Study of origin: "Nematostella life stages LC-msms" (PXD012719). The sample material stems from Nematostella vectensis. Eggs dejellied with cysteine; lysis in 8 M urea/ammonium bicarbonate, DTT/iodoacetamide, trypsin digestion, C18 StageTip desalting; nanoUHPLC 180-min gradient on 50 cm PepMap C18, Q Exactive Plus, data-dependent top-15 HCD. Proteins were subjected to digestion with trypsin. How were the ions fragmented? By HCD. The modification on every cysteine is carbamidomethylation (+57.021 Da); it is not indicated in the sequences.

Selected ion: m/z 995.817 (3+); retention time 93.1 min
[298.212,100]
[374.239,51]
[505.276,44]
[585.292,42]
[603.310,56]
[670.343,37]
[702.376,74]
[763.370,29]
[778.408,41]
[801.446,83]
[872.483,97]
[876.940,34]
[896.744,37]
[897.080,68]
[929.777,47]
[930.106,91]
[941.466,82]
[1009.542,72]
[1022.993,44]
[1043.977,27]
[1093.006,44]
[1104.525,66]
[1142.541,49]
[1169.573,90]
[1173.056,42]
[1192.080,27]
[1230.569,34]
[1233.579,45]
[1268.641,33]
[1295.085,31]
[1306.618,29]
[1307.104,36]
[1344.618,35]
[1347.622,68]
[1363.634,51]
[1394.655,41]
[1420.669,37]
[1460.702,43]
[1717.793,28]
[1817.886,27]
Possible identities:
1. VVVVEDHYYEGGIGEAVCHAVVNDNIK 0.99
Modifications: only the fixed ones
Elemental formula: C131H201N35O43S
Calculated monoisotopic mass: 2984.4338 Da
Bond coverage: 21 of 26
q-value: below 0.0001
From protein: transketolase (NEMVEDRAFT_v1g162417, A7RT86)
Residues: 560-586
Stretches of unproven order: G14-E15, N23-D24, I26-K27
Fragment ions: 298.212 is b3; 374.239 is y3; 505.276 is y9++; 585.292 is y10++; 603.310 is y5; 670.343 is y12++; 702.376 is y6; 763.370 is y14++; 778.408 is b7; 801.446 is y7; 872.483 is y8; 876.940 is y17++; 896.744 is y24+++; 897.080 is y24+++ isotope; 929.777 is y25+++; 930.106 is y25+++ isotope; 941.466 is b8; 1009.542 is y9; 1022.993 is y19++; 1093.006 is b20++; 1104.525 is b9; 1142.541 is b21++; 1169.573 is y10; 1173.056 is y21++; 1192.080 is b22++; 1230.569 is y22++; 1233.579 is b10; 1268.641 is y11; 1295.085 is y23++; 1306.618 is b24++; 1344.618 is y24++; 1347.622 is b12; 1363.634 is b25++; 1460.702 is b13; 1717.793 is b16